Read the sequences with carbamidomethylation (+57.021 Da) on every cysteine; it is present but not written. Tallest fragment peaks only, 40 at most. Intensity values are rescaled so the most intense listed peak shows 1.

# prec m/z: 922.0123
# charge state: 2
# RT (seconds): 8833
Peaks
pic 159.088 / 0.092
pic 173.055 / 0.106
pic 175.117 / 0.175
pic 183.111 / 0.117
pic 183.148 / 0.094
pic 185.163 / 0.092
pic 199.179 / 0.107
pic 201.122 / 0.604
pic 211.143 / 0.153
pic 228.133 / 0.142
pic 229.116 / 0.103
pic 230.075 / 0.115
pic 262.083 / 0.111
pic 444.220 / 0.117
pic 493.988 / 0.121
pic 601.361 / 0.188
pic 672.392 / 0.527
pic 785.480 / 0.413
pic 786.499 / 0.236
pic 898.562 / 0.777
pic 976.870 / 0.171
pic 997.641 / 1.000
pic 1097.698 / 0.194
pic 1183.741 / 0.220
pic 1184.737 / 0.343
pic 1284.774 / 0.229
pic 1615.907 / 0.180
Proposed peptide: EVGDGTTSVVILAAELLR
Posterior probability: 99%
Chemical formula: C80H139N21O28
Mass error: +0.1 ppm
Share of listed intensity explained: 48%
Cleavages seen: 7 of 17
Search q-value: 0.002
What each peak is:
173.055  int GD
175.117  y1
201.122  a2
229.116  b2
230.075  int GDG
601.361  y5
672.392  y6
785.480  y7
898.562  y8
1284.774  y12

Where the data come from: Proteolysis: trypsin. The instrument in this experiment was Q Exactive.